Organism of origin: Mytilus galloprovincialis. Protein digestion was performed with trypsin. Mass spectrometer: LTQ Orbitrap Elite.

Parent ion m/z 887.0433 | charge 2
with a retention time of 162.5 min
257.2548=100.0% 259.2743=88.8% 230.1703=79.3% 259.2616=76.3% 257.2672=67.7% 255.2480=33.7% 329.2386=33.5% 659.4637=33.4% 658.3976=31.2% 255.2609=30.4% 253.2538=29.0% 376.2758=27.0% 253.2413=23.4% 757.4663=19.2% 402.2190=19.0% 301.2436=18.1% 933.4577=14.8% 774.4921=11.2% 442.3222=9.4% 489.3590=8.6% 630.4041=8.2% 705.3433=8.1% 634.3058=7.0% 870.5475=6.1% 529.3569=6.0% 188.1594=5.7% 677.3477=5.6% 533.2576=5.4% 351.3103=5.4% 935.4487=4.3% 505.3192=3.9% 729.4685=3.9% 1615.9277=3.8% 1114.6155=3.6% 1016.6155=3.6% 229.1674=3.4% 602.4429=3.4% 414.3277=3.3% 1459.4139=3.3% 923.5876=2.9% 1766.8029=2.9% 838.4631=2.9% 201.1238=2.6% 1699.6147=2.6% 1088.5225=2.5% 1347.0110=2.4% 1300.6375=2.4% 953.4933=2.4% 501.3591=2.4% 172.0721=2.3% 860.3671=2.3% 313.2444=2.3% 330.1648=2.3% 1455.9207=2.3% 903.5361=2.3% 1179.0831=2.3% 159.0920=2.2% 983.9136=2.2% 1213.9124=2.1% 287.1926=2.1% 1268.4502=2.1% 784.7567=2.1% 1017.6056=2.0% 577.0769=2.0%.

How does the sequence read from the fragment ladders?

Converting the precursor at m/z 887.0433 (2+) to neutral mass gives 1772.072 Da.

Stepping through the y ions from the C-terminus, beginning from water plus a proton (19.018):
y1 376.2758: +357.2580 = K(+229.16)
y2 489.3590: +113.0832 = L/I
y3 602.4429: +113.0839 = L/I
y4 659.4637: +57.0208 = G
y5 774.4921: +115.0284 = a gap consistent with D
y6 903.5361: +129.0440 = E
y7 1016.6155: +113.0794 = L/I
Intact peptide (MH+) less the final y ion: 756.46 = a stretch that the mass alone does not identify

b ladder as read from the N-terminus, with a proton (1.007) as the base:
b1 329.2386: +328.2313 = V with the terminal +229.16
b2 442.3222: +113.0836 = L/I
b3 529.3569: +87.0347 = S
b4 658.3976: +129.0407 = E
b5 757.4663: +99.0687 = V
b6 870.5475: +113.0812 = L/I
b8 1114.6155: +244.0680 = perhaps D + E (order unknown)

Result: (+229.16)-VLSEVLE{115.0284}GLLK(+229.16), incomplete where a mass is shown. I and L are not distinguished.

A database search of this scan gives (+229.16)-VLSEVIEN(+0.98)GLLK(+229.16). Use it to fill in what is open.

115.0284 Da is N(+0.98), whose residues add up to 115.027.
The whole peptide comes to 1772.070 Da, against 1772.072 measured.

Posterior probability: 99%
Ions assigned:
* 230.1703 = intact tag
* 301.2436 = a(1)
* 329.2386 = b(1)
* 330.1648 = int. LSE
* 376.2758 = y(1)
* 414.3277 = a(2)
* 442.3222 = b(2)
* 489.3590 = y(2)
* 501.3591 = a(3)
* 529.3569 = b(3)
* 602.4429 = y(3)
* 630.4041 = a(4)
* 658.3976 = b(4)
* 659.4637 = y(4)
* 729.4685 = a(5)
* 757.4663 = b(5)
* 774.4921 = y(5)
* 870.5475 = b(6)
* 903.5361 = y(6)
* 1016.6155 = y(7)
* 1114.6155 = b(8)